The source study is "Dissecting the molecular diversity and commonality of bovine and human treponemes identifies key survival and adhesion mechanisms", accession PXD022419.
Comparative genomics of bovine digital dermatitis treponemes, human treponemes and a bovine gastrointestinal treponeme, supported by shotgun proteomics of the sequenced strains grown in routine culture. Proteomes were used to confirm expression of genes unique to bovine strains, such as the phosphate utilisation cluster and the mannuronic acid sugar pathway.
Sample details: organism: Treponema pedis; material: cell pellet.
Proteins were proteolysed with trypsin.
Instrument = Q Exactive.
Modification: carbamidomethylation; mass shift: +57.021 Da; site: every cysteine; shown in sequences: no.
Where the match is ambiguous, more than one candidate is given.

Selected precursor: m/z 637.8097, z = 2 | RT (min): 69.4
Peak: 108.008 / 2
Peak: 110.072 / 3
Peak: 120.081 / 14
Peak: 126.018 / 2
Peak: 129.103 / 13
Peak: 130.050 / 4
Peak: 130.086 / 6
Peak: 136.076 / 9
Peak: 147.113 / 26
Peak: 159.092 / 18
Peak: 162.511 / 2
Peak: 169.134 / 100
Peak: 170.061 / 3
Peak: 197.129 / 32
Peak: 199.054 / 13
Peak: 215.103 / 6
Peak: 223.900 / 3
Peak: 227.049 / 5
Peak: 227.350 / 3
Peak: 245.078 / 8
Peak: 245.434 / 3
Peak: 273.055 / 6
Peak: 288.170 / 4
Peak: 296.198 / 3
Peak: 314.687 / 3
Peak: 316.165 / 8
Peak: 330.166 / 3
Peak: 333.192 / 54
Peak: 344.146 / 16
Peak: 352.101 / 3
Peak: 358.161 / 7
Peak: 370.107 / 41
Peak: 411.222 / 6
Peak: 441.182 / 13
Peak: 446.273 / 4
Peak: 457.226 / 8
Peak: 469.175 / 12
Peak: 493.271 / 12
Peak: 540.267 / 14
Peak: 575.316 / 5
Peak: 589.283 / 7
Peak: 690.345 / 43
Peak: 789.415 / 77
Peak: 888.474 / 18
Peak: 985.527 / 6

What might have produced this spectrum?
CEPVVDEIWK
Assignment confidence: confident, 99%

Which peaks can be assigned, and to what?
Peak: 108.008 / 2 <?>
Peak: 110.072 / 3 <?>
Peak: 120.081 / 14 <?>
Peak: 126.018 / 2 <?>
Peak: 129.103 / 13 <y(1)-H2O>
Peak: 130.050 / 4 <?>
Peak: 130.086 / 6 <y(1)-NH3>
Peak: 136.076 / 9 <?>
Peak: 147.113 / 26 <y(1)>
Peak: 159.092 / 18 <imm(W)>
Peak: 162.511 / 2 <?>
Peak: 169.134 / 100 <int PV-CO>
Peak: 170.061 / 3 <?>
Peak: 197.129 / 32 <int PV>
Peak: 199.054 / 13 <?>
Peak: 215.103 / 6 <int VD>
Peak: 223.900 / 3 <?>
Peak: 227.049 / 5 <?>
Peak: 227.350 / 3 <?>
Peak: 245.078 / 8 <int DE>
Peak: 245.434 / 3 <?>
Peak: 273.055 / 6 <?>
Peak: 288.170 / 4 <?>
Peak: 296.198 / 3 <int PVV>
Peak: 314.687 / 3 <?>
Peak: 316.165 / 8 <y(2)-NH3>
Peak: 330.166 / 3 <?>
Peak: 333.192 / 54 <y(2)>
Peak: 344.146 / 16 <int VDE>
Peak: 352.101 / 3 <?>
Peak: 358.161 / 7 <int DEI>
Peak: 370.107 / 41 <?>
Peak: 411.222 / 6 <int PVVD>
Peak: 441.182 / 13 <?>
Peak: 446.273 / 4 <y(3)>
Peak: 457.226 / 8 <int VDEI>
Peak: 469.175 / 12 <?>
Peak: 493.271 / 12 <y(8) 2+>
Peak: 540.267 / 14 <int PVVDE>
Peak: 575.316 / 5 <y(4)>
Peak: 589.283 / 7 <?>
Peak: 690.345 / 43 <y(5)>
Peak: 789.415 / 77 <y(6)>
Peak: 888.474 / 18 <y(7)>
Peak: 985.527 / 6 <y(8)>

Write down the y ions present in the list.
y1, y2, y3, y4, y5, y6, y7 and y8.

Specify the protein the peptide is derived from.
5'-nucleotidase (TPE_0395, S6A2R0, Treponema pedis), residues 345 to 354.

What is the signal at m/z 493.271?
The peak at m/z 493.271 belongs to y(8) 2+, i.e. the last 8 residues (PVVDEIWK), charge 2+.

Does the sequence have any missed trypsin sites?
No, none.